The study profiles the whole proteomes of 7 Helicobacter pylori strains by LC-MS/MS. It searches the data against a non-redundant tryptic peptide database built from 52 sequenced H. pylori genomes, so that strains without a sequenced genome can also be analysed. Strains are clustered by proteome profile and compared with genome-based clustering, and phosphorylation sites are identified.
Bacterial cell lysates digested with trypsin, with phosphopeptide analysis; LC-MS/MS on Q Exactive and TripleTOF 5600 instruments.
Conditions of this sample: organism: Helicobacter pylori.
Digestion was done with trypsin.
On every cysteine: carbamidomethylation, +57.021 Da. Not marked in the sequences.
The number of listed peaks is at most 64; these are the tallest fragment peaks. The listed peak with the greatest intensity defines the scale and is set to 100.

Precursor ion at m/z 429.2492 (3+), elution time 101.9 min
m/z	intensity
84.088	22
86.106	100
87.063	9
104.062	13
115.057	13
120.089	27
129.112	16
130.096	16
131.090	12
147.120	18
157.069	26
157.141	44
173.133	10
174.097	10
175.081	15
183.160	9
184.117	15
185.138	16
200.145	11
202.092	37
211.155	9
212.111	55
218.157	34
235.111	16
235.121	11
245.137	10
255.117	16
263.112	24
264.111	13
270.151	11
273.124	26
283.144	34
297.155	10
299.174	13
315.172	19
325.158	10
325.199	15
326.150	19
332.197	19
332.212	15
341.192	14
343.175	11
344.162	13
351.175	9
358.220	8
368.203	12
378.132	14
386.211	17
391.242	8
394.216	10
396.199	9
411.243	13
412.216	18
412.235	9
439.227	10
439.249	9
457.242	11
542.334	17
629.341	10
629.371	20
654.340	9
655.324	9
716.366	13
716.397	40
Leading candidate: AINSAISSLPNAK (prob. 0.99)
Modifications: none | Observed mass: 1284.726 Da
Fragment matches:
332.197 → y3
542.334 → y5
629.371 → y6
716.397 → y7
299.174 → b3
386.211 → b4
457.242 → b5
315.172 → y3-NH3
412.216 → y4-NH3
368.203 → b4-H2O
439.227 → b5-H2O